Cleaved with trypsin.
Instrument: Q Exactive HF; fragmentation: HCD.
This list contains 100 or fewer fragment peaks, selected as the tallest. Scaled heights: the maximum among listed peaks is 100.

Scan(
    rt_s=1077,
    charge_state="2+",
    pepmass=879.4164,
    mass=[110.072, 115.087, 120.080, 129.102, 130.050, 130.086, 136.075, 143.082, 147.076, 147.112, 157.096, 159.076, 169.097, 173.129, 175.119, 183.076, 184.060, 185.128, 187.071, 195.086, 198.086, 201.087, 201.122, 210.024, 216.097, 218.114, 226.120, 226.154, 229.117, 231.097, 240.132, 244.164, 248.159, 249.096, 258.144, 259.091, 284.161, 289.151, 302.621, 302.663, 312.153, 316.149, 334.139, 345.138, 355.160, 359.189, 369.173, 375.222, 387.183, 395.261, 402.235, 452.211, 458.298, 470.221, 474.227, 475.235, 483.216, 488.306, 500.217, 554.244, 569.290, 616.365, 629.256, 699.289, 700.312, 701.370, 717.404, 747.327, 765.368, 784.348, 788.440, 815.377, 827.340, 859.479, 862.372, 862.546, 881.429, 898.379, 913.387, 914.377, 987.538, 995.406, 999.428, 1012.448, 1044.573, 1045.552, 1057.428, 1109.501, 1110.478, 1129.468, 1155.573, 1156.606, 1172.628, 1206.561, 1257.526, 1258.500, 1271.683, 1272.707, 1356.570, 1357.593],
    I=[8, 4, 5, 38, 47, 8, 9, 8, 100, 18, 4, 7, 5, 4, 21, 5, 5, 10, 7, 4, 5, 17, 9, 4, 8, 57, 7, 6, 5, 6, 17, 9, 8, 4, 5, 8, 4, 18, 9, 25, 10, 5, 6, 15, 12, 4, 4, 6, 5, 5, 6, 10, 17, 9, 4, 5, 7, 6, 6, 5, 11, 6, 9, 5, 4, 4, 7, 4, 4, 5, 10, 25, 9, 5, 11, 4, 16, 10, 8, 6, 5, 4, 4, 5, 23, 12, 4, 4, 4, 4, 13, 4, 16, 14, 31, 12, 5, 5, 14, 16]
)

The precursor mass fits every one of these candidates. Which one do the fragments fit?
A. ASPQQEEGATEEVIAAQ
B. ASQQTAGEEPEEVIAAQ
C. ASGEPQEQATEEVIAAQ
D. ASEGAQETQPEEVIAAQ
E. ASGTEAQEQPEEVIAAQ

(C)

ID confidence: 0.99
Annotated peaks:
* 147.076 = y1 +Q
* 218.114 = y2 +A
* 289.151 = y3 +A
* 402.235 = y4 +I
* 159.076 = b2 +AS
* 216.097 = b3 +G
* 345.138 = b4 +E
* 699.289 = b7 +PQE
* 827.340 = b8 +Q
* 898.379 = b9 +A
* 999.428 = b10 +T
* 1257.526 = b12 +EE
* 1356.570 = b13 +V
* 130.050 = y1-NH3
* 201.087 = y2-NH3
* 198.086 = b3-H2O
* 1110.478 = b11-H2O
* 355.160 = EPQ internal
* 483.216 = PQEQ internal